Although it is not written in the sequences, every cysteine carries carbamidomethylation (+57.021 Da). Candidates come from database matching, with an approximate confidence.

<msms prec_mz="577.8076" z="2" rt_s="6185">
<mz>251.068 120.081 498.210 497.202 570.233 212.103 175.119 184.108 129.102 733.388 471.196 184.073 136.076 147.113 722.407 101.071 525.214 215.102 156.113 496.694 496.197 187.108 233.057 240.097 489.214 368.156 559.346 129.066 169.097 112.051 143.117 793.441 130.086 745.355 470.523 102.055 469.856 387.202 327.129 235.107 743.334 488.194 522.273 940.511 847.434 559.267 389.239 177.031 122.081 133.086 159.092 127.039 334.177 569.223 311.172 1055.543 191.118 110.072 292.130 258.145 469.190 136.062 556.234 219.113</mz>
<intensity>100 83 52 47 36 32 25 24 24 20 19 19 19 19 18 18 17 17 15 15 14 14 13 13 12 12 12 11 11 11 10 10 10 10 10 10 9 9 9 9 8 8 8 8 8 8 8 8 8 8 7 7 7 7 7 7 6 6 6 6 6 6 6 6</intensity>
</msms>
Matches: {"VDFAYGLLEK": "confident"}
Modifications: none; Elemental formula: C55H83N11O16; Calculated monoisotopic mass: 1153.6019 Da; Explained intensity: 32%; Backbone bonds with an ion: 7 of 9; Protein match: 60S ribosomal protein L3 (D9Q98_008604, A0A9D4TI94); Location: 193-202; Residues whose order the peaks leave open: G6-L7, L8-E9
Fragment ions: y1 (147.113) | y3 (389.239) | y5 (559.346) | y6 (722.407) | y7 (793.441) | y8 (940.511) | y9 (1055.543) | b2 (215.102) | y1-H2O (129.102) | y1-NH3 (130.086) | y2-H2O (258.145) | a2 (187.108) | a3 (334.177) | int. AYG (292.130) | int. DFAY (497.202) | imm E (102.055) | imm F (120.081) | imm Y (136.076)

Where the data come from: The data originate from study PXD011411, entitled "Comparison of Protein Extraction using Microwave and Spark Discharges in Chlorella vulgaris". The material is from Chlorella vulgaris. Sample details: material: whole cells; treatment: spark discharge; extract: pellet; time: directly processed. Protease used: trypsin. Spectra were acquired by HCD fragmentation; the instrument was Q Exactive.